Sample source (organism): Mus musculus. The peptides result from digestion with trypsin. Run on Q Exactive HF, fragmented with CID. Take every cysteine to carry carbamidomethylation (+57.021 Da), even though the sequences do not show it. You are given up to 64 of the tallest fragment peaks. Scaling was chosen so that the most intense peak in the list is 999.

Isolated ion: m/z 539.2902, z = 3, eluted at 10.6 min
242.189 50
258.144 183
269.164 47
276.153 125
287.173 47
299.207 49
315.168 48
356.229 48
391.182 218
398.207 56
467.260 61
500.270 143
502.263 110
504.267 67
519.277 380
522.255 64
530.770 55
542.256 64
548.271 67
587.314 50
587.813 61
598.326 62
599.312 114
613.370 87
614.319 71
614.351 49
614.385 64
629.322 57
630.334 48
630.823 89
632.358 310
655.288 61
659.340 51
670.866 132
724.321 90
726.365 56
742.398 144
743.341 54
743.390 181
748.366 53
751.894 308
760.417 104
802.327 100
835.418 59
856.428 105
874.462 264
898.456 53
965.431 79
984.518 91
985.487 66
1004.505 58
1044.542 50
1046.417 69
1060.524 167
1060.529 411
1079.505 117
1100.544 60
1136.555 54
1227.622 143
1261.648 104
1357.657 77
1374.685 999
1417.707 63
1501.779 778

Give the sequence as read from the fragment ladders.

The precursor m/z of 539.2902 at charge 3+ translates to a neutral mass of 1614.849 Da.

y ladder as read from the C-terminus, with water plus a proton (19.018) as the base:
y2 276.153: +257.135 = a mass that would fit A + W, or E + K, or R + T
y3 391.182: +115.029 = D
y4 519.277: +128.095 = K
y5 632.358: +113.081 = L/I
y6 760.417: +128.059 = Q
y7 874.462: +114.045 = N
y? 1060.529: +186.067 = a mass that would fit W, or A + D, or E + G
y? 1374.685: +314.156 = a mass that would fit K + W, or Q + W
Spacing between the final y ion and MH+: 241.17 = a mass that would fit K + L/I

b series, read from the N-terminus, starting from a proton (1.007):
b2 242.189: +241.182 = a mass that would fit K + L/I
b3 299.207: +57.018 = G
b4 356.229: +57.022 = G
b? 613.370: +257.141 = a mass that would fit E + K, or R + T
b? 742.398: +129.028 = E
b? 984.518: +242.120 = a mass that would fit E + L/I, or K + N, or N + Q

Given the precursor mass, the b ion at 356.229 and the y ion at 1060.529 break bonds that are 200.11 apart: a mass that would fit L/I + S, or T + V
Given the precursor mass, the b ion at 613.370 and the y ion at 1060.529 break bonds that are 57.04 apart: G

What the steps support is <241.182>GG<200.11>GENQLKD<257.135>; they leave the rest open. Mass does not tell L from I, so L stands for either.

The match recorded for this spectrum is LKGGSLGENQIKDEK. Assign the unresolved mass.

241.182 Da is LK, whose residues add up to 241.179.
200.11 Da is SL, whose residues add up to 200.116.
257.135 Da is EK, whose residues add up to 257.138.
The whole peptide comes to 1614.858 Da, against 1614.849 measured.

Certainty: almost certain
Peak annotations:
mz,ion
242.189,b2
258.144,y2-H2O
276.153,y2
299.207,b3
315.168,internal GGSL
356.229,b4
391.182,y3
502.263,y8(2+)
519.277,y4
522.255,y9-NH3(2+)
530.770,y9(2+)
587.314,y10(2+)
587.813,y10(2+) 13C
613.370,b7
614.351,y5-H2O
630.823,y11(2+)
632.358,y5
659.340,y12(2+)
670.866,b13(2+)
726.365,b14-H2O(2+)
742.398,b8
743.390,y6-NH3
751.894,y14(2+)
760.417,y6
874.462,y7
984.518,b10
985.487,y8-H2O
1060.529,y9
1357.657,y13-NH3
1374.685,y13